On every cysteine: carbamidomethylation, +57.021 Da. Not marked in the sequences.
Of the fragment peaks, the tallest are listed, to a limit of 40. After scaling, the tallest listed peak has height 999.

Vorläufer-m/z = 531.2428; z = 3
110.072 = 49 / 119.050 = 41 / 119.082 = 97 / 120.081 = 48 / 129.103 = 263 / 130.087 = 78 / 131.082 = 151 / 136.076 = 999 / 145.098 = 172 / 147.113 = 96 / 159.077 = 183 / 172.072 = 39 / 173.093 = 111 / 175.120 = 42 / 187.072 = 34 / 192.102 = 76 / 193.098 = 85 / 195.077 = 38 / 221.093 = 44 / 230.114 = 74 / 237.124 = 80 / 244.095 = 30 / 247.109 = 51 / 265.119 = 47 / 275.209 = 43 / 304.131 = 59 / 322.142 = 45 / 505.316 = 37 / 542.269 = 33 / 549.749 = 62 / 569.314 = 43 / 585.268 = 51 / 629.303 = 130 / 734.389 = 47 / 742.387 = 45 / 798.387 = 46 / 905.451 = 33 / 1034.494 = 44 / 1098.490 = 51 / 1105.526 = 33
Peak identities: 147.113 is y1, 275.209 is y2, 569.314 is y4, 798.387 is y6, 1098.490 is y9, 549.749 is y9++, 585.268 is y10++, 159.077 is b2, 322.142 is b3, 129.103 is y1-H2O, 130.087 is y1-NH3, 505.316 is y4-CH4SO, 734.389 is y6-CH4SO, 1034.494 is y9-CH4SO, 1105.526 is y10-CH4SO, 304.131 is b3-H2O, 131.082 is a2, 145.098 is internal-TA-CO, 172.072 is internal-GN, 173.093 is internal-TA, 193.098 is internal-GY-CO, 221.093 is internal-GY, 237.124 is internal-YT-CO, 244.095 is internal-NE, 247.109 is internal-YT-H2O, 265.119 is internal-YT, 120.081 is imm F, 136.076 is imm Y
Peptide: TGYTAGNENDFM(ox)KK
ID confidence: 99%
Mods: oxidation on M12
Formula: C67H102N18O25S
Calculated monoisotopic mass: 1590.6984 Da
Bond coverage: 8 of 13
Organism: Kuenenia stuttgartiensis
Measured neutral mass: 1590.707 Da
Order not fixed by the main ion series: T1-G2, G6-E8, N9-D10, F11-M12
Likely co-fragmented peptide: TQTGEGDYISHTER/3 at m/z 531.91, with 175.120 is y1, 230.114 is b2, 542.269 is y4, 629.303 is y5, 742.387 is y6, 905.451 is y7

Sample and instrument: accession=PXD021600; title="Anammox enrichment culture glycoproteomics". Organisms in this study: Candidatus Kuenenia stuttgartensis and Candidatus Brocadia sapporoensis. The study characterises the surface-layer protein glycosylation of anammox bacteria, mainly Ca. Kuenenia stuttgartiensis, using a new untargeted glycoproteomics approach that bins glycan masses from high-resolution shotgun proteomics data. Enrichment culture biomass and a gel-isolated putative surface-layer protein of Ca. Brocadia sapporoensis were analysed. The proteins were cleaved with trypsin. Peptides were fragmented with HCD and the spectra were recorded on Q Exactive.